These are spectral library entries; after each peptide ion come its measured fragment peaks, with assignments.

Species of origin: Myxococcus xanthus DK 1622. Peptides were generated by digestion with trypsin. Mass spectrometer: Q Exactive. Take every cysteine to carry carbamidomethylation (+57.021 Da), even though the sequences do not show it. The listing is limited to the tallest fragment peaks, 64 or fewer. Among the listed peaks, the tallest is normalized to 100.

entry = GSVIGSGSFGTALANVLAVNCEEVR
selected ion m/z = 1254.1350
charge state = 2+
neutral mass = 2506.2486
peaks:
• 175.1187 = 26 y1
• 226.1187 = 40 b3-H2O
• 244.1290 = 38 b3
• 274.1872 = 16 y2
• 282.1811 = 4
• 301.1510 = 6
• 329.2168 = 7 a4
• 339.2019 = 5 b4-H2O
• 357.2138 = 7 b4
• 403.2293 = 13 y3
• 442.2130 = 4
• 483.2559 = 5 b6-H2O
• 503.2174 = 5
• 527.2814 = 4
• 532.2775 = 6 y4
• 616.3162 = 4
• 627.3146 = 6 b8-H2O
• 647.2736 = 6
• 692.3008 = 18 y5
• 756.3683 = 9
• 760.3621 = 6
• 774.3873 = 7
• 778.3755 = 7
• 789.3192 = 7 y6-NH3
• 806.3441 = 97 y6
• 905.4144 = 60 y7
• 954.1605 = 5
• 976.4507 = 100 y8
• 985.4585 = 17
• 1003.4829 = 6 b12-H2O
• 1089.5320 = 80 y9
• 1188.6006 = 25 y10
• 1302.6486 = 62 y11
• 1373.3832 = 6
• 1373.6873 = 85 y12
• 1486.7661 = 57 y13
• 1557.8059 = 44 y14
• 1658.8287 = 27
• 1697.8771 = 7 y16-H2O
• 1715.8806 = 67 y16
• 1862.9397 = 26 y17
• 1864.9789 = 8
• 1949.9758 = 6 y18
• 2006.9747 = 19 y19
• 2094.0154 = 7 y20
• 2151.0483 = 30 y21
$$$$
ID confidence: secure, 99%

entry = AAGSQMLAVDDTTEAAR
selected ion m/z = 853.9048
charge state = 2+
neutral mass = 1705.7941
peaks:
• 129.1025 = 46
• 143.0818 = 7 b2
• 147.1130 = 7
• 155.0816 = 6
• 175.1192 = 17 y1
• 216.0981 = 7 int AGS
• 218.1497 = 18
• 232.1401 = 8
• 269.1242 = 7 b4-H2O
• 270.1084 = 8
• 273.1189 = 6 int GSQ
• 287.1347 = 8 b4
• 317.1925 = 7 y3
• 331.2327 = 10
• 380.1538 = 5
• 397.1816 = 7 b5-H2O
• 398.2035 = 7
• 414.2459 = 19
• 415.1927 = 8 b5
• 426.1986 = 10
• 460.2202 = 12 int SQML
• 470.2360 = 8
• 497.2577 = 9
• 509.7560 = 9
• 525.2651 = 6
• 528.2231 = 6 b6-H2O
• 546.2350 = 9 b6
• 567.2723 = 14
• 573.3635 = 7
• 617.7943 = 7
• 618.3094 = 10
• 631.7916 = 84
• 641.3055 = 5 b7-H2O
• 648.3334 = 14 y6
• 674.3383 = 12
• 688.3318 = 52
• 723.8563 = 7
• 725.3566 = 15
• 732.3603 = 17
• 732.8614 = 100
• 744.8763 = 11
• 754.3950 = 5
• 763.3544 = 16 y7
• 780.3997 = 9
• 838.4042 = 7
• 839.4116 = 10
• 844.9359 = 7
• 878.3859 = 35 y8
• 919.4449 = 6
• 939.4531 = 13
• 940.4569 = 16
• 977.4534 = 43 y9
• 1009.5078 = 19
• 1038.5184 = 9
• 1039.5172 = 13
• 1048.4918 = 76 y10
• 1133.5376 = 8
• 1161.5741 = 46 y11
• 1195.6213 = 13
• 1292.6208 = 29 y12
• 1310.6423 = 8
• 1367.6686 = 8
• 1420.6814 = 6 y13
• 1464.7137 = 24
$$$$
ID confidence: secure, 99%